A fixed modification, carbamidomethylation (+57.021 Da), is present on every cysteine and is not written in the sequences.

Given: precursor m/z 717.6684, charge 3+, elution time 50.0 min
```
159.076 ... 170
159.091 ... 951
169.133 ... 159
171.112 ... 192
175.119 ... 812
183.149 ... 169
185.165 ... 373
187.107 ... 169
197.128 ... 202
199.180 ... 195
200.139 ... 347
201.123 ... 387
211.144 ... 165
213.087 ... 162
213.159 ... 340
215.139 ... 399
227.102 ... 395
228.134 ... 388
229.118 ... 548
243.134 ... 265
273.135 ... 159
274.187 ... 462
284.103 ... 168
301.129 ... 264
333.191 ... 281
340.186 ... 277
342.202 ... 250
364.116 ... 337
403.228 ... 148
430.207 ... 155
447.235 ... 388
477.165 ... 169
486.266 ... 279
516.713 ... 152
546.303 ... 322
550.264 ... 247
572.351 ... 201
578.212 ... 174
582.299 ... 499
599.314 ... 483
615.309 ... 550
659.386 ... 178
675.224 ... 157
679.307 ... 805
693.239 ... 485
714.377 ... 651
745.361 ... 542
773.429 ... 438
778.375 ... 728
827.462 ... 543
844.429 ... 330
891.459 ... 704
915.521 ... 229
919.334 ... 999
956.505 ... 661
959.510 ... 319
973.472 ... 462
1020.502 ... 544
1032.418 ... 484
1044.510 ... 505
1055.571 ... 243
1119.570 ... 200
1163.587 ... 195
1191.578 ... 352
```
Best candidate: TDM[+15.9949]VDDPELVELVEM[+15.9949]EVR (99%)
PTMs: oxidation on M3 and oxidation on M15
Chemical formula: C89H147N21O36S2
Calculated monoisotopic mass: 2149.9759 Da
Intensity explained: 46%
From protein: Elongation factor Tu (tuf, B5Y989)
Residues whose order the peaks leave open: T1-M3, V4-D5, P7-E8
Peak assignments: 175.119 (y1+), 274.187 (y2+), 340.186 (int. PEL), 342.202 (int. ELV), 364.116 (b3+), 403.228 (y3+), 477.165 (int. DM[+15.9949]VD), 486.266 (y4-CH4SO+), 550.264 (y4+), 578.212 (b5+), 615.309 (y5-CH4SO+), 675.224 (b6-H2O+), 679.307 (y5+), 693.239 (b6+), 714.377 (y6-CH4SO+), 778.375 (y6+), 827.462 (y7-CH4SO+), 891.459 (y7+), 919.334 (b8+), 956.505 (y8-CH4SO+), 1020.502 (y8+), 1032.418 (b9+), 1055.571 (y9-CH4SO+), 1119.570 (y9+)

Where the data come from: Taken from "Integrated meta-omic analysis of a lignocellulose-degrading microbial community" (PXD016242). Sample conditions: organism: SEM1b microbial consortium (Ruminiclostridium thermocellum, Coprothermobacter proteolyticus, Methanothermobacter thermautotrophicus and others); material: cells from culture; medium: spruce cellulose medium; time: 18 h. Cleaved with trypsin. Mass spectrometer Q Exactive, fragmentation HCD.